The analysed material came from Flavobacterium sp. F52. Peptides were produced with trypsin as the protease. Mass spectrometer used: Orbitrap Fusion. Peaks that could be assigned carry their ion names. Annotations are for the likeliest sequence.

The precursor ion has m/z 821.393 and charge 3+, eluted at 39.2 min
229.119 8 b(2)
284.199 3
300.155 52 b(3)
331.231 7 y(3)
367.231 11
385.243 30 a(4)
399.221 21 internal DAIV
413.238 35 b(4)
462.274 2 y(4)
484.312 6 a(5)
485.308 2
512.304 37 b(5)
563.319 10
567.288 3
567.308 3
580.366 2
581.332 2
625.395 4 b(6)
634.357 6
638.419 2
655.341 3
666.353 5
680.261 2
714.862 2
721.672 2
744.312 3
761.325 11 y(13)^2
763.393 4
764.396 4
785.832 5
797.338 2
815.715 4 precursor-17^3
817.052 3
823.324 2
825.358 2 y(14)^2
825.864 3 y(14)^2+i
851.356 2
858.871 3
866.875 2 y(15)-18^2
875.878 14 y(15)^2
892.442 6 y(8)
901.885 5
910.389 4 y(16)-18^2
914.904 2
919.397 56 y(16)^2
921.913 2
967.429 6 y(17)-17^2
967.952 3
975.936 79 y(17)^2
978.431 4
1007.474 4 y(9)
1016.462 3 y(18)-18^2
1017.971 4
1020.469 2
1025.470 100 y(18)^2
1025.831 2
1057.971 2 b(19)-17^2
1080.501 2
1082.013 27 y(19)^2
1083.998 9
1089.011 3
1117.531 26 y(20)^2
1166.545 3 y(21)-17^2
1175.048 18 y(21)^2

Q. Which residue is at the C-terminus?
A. Lysine (K)

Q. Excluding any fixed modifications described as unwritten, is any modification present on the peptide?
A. No.

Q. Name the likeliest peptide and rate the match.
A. IDAIVISTQHDDFDTEAEMLAK [0.99]

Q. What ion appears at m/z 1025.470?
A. The signal at m/z 1025.470 corresponds to y(18)^2, namely the last 18 residues (VISTQHDDFDTEAEMLAK), charge 2+.

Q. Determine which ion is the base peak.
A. m/z 1025.470 is assigned as y(18)^2, that is, the last 18 residues (VISTQHDDFDTEAEMLAK), charge 2+.

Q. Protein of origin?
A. S-adenosylmethionine synthase (metK, A0AAC9GIJ6, Flavobacterium anhuiense), residues 182 to 203.

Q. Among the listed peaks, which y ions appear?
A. y3, y4, y8, y9, y13, y14, y15, y16, y17, y18, y19, y20 and y21.